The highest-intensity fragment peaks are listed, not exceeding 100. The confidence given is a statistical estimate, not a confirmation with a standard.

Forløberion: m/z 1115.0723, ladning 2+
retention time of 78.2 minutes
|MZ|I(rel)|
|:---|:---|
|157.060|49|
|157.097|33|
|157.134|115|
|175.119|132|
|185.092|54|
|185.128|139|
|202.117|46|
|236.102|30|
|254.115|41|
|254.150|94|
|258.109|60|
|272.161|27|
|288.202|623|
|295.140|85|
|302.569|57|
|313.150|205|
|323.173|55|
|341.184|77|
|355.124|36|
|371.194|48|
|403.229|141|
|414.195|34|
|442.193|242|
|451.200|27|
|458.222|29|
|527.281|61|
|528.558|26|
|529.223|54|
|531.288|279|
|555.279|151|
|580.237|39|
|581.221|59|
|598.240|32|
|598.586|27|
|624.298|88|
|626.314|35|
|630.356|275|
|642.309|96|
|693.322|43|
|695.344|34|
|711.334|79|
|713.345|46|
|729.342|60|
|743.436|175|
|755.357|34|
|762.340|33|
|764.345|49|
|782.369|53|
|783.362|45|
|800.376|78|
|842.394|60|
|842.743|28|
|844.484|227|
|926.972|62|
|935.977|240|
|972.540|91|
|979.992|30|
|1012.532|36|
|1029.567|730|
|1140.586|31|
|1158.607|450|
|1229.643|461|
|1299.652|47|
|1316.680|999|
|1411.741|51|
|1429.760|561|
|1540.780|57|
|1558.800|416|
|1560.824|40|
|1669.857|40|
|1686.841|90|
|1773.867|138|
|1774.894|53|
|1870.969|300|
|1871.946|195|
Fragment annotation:
* 157.097 = SP-CO internal
* 157.134 = a2
* 175.119 = y1
* 185.092 = SP internal
* 185.128 = b2
* 254.150 = b3-H2O
* 258.109 = QE internal
* 272.161 = b3
* 288.202 = y2
* 295.140 = PSQ-H2O internal
* 313.150 = PSQ internal
* 341.184 = b4-H2O
* 371.194 = QEL internal
* 403.229 = y3
* 442.193 = PSQE internal
* 458.222 = SQEL internal
* 531.288 = y4
* 555.279 = PSQEL internal
* 630.356 = y5
* 642.309 = PSQELS internal
* 743.436 = y6
* 782.369 = b8-H2O
* 800.376 = b8
* 844.484 = y7
* 926.972 = y17-H2O^2
* 935.977 = y17^2
* 972.540 = y8
* 1012.532 = y9-NH3
* 1029.567 = y9
* 1140.586 = y10-H2O
* 1158.607 = y10
* 1229.643 = y11
* 1299.652 = y12-NH3
* 1316.680 = y12
* 1411.741 = y13-H2O
* 1429.760 = y13
* 1540.780 = y14-H2O
* 1558.800 = y14
* 1686.841 = y15
* 1870.969 = y17
Top candidate: ALSSPSQELSAEGQTLVQDLR
Probability: 99%
Modifications: none; Monoisotopic mass: 2228.1285 Da; Mass error: +0.7 ppm; Cleavages seen: 18 of 20; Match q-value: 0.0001; Order taken from the database: A1-L2, P5-S6

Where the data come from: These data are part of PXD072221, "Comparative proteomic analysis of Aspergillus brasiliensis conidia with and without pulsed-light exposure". The sample material stems from Aspergillus brasiliensis CBS 101740. The digesting enzyme was trypsin. Data were collected on Q Exactive HF.